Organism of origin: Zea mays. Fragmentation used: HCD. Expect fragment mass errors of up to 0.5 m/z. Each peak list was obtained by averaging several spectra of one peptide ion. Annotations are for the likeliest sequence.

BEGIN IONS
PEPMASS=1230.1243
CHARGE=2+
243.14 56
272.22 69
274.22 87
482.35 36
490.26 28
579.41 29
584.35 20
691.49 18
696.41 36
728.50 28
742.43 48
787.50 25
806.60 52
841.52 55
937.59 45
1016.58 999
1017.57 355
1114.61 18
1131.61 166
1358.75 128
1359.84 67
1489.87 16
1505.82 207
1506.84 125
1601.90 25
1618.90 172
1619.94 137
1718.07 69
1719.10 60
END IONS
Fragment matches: 274.22 y2 | 742.43 b7 | 841.52 b8 | 937.59 b9-NH3 | 1016.58 y9 | 1017.57 y9 13C | 1114.61 y10-NH3 | 1131.61 y10 | 1358.75 y12 | 1359.84 y12 13C | 1505.82 y13 | 1506.84 y13 13C | 1601.90 y14-NH3 | 1618.90 y14 | 1619.94 y14 13C | 1718.07 y15 | 1719.10 y15 13C
Putative peptide: DLNQGTLVIFNLDPSVSNEEVR
Match confidence: strong, 90%
Alternative assignments: -
PTMs: none; Chemical formula: C106H171N29O38; Monoisotopic mass: 2458.2340 Da; Explained intensity: 87%; Cleavages seen: 7 of 21